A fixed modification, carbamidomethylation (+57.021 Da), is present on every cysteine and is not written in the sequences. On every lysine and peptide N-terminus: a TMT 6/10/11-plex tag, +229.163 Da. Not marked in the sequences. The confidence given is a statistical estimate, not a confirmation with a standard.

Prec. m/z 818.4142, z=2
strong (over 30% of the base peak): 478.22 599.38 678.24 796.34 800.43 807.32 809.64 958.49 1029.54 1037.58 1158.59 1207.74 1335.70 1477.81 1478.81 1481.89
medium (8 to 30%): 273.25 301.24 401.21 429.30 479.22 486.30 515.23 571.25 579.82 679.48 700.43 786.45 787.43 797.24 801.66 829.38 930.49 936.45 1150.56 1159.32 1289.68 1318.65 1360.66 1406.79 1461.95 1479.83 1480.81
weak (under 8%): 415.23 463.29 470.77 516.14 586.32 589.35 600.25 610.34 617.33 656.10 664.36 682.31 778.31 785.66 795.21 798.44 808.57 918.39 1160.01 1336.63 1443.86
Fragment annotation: parent-H2O++ (809.64), b9+ (1158.59), b7+ (958.49), y11+ (1207.74), y6+ (678.24), y4+ (478.22), y9+ (1037.58), b4+ (599.38), y7+ (807.32), y12+ (1335.70), b8+ (1029.54), b6+ (829.38), b5+ (700.43), b3+ (486.30), y8+ (936.45), b1+ (301.24), b10+ (1289.68), b2+ (429.30), y10+ (1150.56), b11+ (1360.66), y12-NH3+ (1318.65), a7+ (930.49), a2+ (401.21), a1+ (273.25), y4+ 13C (479.22), b5-H2O+ (682.31), y12+ 13C (1336.63), b12-H2O+ (1443.86), y5-H2O+ (589.35), b4+ 13C (600.25), y8-H2O+ (918.39)
Peptide call: AQGLTEEAEMATR
ID confidence: 0.99
Modified residues: only the fixed ones
Molecular formula: C64[13C]4H115N18[15N]O25S
Theoretical neutral mass: 1634.8137 Da
Error: +0.1 ppm
Cleavages seen: 11 of 12
Species: Paratrimastix pyriformis
Precursor neutral mass: 1634.814 Da
Residues the ladder does not order: T12-R13

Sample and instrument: organism=Paratrimastix pyriformis. The sample: material: cells; tmt channels: differential centrifugation subcellular fractions (LOPIT). The protein sample was treated with trypsin for digestion. Fragmentation: CID; instrument: Orbitrap Fusion. MS2 resolution: low (0.5 m/z tolerance).